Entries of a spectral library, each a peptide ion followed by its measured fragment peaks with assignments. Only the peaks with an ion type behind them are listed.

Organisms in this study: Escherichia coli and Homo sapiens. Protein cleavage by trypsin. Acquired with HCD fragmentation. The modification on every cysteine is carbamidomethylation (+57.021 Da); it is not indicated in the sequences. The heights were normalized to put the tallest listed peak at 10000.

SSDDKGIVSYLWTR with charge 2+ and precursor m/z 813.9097
112.087 [497] "R-NH3 immonium"
136.076 [1998] "Y immonium"
143.118 [2122] "int(GI-CO)"
147.077 [1110] "a2"
157.061 [866] "b2-H2O"
158.092 [526] "y1-NH3"
159.092 [957] "W immonium"
171.113 [727] "int(GI)"
175.072 [1414] "b2"
175.120 [3113] "y1"
244.130 [1447] "int(DK)"
259.141 [651] "y2-NH3"
272.088 [1359] "b3-H2O"
276.167 [486] "y2"
290.098 [603] "b3"
318.093 [681] "int(SDD)"
405.126 [1362] "b4"
462.244 [1022] "y3"
533.215 [626] "b5"
572.228 [967] "b6-H2O"
575.329 [1129] "y4"
590.242 [2278] "b6"
611.850 [910] "y10^2"
669.363 [667] "y11^2"
675.333 [1040] "a7"
703.319 [1458] "b7"
726.876 [750] "y12^2"
738.387 [1008] "y5"
825.429 [4363] "y6"
924.494 [7017] "y7"
1037.571 [1633] "y8"
1094.601 [10000] "y9"
1222.678 [529] "y10"
1223.686 [747] "y10 iso1"
Match probability: 99%